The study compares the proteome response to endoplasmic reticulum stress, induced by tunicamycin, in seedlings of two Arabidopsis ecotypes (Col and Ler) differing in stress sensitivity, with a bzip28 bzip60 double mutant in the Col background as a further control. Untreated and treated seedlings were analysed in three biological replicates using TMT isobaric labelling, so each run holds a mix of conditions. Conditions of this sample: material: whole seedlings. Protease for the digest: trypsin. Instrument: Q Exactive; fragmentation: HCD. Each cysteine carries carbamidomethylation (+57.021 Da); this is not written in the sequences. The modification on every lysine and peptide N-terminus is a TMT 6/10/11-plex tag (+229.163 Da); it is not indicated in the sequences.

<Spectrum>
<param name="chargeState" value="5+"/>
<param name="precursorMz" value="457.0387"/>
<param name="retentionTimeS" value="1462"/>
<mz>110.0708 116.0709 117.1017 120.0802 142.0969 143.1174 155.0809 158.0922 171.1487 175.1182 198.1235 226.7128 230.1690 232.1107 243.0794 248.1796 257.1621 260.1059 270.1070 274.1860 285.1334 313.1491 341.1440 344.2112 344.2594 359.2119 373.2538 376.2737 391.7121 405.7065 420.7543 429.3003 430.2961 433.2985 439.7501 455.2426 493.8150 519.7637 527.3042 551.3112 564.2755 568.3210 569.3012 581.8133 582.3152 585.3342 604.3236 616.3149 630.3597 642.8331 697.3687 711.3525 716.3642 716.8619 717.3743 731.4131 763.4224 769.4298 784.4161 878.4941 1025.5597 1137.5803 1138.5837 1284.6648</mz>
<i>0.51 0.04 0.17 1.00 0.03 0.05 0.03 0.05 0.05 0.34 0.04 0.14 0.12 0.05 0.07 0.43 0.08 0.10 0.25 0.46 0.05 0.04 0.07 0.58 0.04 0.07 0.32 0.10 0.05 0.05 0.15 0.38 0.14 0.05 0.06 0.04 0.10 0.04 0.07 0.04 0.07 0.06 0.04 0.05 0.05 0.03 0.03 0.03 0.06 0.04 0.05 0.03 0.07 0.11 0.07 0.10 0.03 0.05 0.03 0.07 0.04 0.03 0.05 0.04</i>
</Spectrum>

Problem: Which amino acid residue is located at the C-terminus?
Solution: Arginine, i.e. R.

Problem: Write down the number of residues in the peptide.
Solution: 18 residues in total.

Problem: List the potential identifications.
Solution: VCPSHVLDFHPGDAFVVR, 0.99

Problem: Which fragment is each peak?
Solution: {"110.0708": "imm H", "120.0802": "imm F", "155.0809": "int. PG", "158.0922": "y1-NH3", "175.1182": "y1", "230.1690": "whole tag", "257.1621": "y2-NH3", "270.1070": "int. PGD", "274.1860": "y2", "285.1334": "int. FH", "341.1440": "int. PGDA", "373.2538": "y3", "405.7065": "b5^2", "455.2426": "b6^2", "564.2755": "b13^3", "568.3210": "b3-H2O", "569.3012": "b8^2", "642.8331": "b9^2", "711.3525": "b10^2", "763.4224": "y7", "1137.5803": "b8", "1284.6648": "b9"}

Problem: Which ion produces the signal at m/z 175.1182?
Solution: The signal at m/z 175.1182 is annotated y1: the last residue (R), charge 1+.

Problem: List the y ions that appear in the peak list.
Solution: y1, y2, y3 and y7.

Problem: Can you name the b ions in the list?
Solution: b5, b6, b8, b9, b10 and b13.